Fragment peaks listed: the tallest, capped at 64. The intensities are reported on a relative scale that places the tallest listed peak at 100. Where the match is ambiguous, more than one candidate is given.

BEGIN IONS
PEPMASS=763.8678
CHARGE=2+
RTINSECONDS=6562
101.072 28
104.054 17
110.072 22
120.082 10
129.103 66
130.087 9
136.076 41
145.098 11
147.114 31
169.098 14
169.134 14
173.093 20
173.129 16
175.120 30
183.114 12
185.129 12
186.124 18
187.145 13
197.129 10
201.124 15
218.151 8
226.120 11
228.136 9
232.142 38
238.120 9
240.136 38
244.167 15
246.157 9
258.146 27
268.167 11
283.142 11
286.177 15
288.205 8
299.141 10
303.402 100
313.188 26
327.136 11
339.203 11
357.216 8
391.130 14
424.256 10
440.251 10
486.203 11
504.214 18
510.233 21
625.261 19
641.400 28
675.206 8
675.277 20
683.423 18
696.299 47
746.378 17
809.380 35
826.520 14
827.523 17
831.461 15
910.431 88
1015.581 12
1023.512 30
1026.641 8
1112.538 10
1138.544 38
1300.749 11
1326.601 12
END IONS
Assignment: LSGMDITLADYDGR
Confidence: confident
Modified residues: none
Calculated monoisotopic mass: 1525.7083 Da
Precursor mass error: +8.4 ppm
Share of listed intensity explained: 46%
Backbone bonds with an ion: 11 of 13
Observed mass: 1525.721 Da
Peak identities: 104.054 [imm M]; 136.076 [imm Y]; 173.129 [a2]; 175.120 [y1]; 183.114 [b2-H2O]; 185.129 [internal LA]; 201.124 [b2]; 232.142 [y2]; 240.136 [b3-H2O]; 258.146 [b3]; 268.167 [internal TLA-H2O]; 286.177 [internal TLA]; 391.130 [internal SGMD]; 486.203 [b5-H2O]; 504.214 [b5]; 510.233 [y4]; 625.261 [y5]; 696.299 [y6]; 809.380 [y7]; 910.431 [y8]; 1023.512 [y9]; 1138.544 [y10]; 1326.601 [y12]

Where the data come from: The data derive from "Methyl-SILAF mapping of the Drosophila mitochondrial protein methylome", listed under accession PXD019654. The sample comes from Drosophila melanogaster. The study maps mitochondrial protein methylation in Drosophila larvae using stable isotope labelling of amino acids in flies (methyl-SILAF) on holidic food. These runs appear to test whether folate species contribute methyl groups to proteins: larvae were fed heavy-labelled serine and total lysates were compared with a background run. Protease: trypsin. Method used for fragmentation: HCD.